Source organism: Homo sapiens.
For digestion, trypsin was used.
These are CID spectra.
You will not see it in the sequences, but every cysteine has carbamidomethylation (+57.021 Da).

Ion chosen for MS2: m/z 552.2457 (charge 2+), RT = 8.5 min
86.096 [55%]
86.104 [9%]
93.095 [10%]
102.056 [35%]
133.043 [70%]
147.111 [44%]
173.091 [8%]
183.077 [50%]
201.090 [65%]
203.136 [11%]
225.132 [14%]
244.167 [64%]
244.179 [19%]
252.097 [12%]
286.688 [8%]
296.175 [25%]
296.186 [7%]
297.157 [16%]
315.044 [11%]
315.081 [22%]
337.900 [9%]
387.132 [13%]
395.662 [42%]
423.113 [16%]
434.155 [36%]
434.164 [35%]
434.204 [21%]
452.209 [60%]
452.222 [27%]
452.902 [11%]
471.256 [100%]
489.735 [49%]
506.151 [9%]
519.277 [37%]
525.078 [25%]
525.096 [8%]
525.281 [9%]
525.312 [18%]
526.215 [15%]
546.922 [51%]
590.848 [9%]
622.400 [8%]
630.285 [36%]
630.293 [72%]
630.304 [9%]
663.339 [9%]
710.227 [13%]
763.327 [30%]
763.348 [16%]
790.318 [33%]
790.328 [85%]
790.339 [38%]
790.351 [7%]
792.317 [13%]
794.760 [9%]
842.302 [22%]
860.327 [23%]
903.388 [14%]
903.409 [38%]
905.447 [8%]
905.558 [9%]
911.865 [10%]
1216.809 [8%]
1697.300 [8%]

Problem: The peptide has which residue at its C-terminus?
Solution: K, that is, lysine.

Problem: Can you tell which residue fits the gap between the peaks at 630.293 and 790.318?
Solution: Gap of 160.025 observed, consistent with residue mass 160.031 for cysteine (C) with carbamidomethylation.

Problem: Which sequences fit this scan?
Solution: EALCCPEPK, probability 98%

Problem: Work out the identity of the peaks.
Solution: 147.111 [y1], 244.167 [y2], 630.293 [y5], 790.318 [y6], 395.662 [y6^2+], 903.409 [y7], 452.209 [y7^2+], 201.090 [b2], 860.327 [b7], 183.077 [b2-H2O], 842.302 [b7-H2O], 102.056 [a1], 173.091 [a2], 387.132 [internal CPE], 434.155 [internal LCC], 86.096 [imm L/I], 133.043 [imm C(cam)]

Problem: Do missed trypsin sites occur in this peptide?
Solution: Missed sites: 0.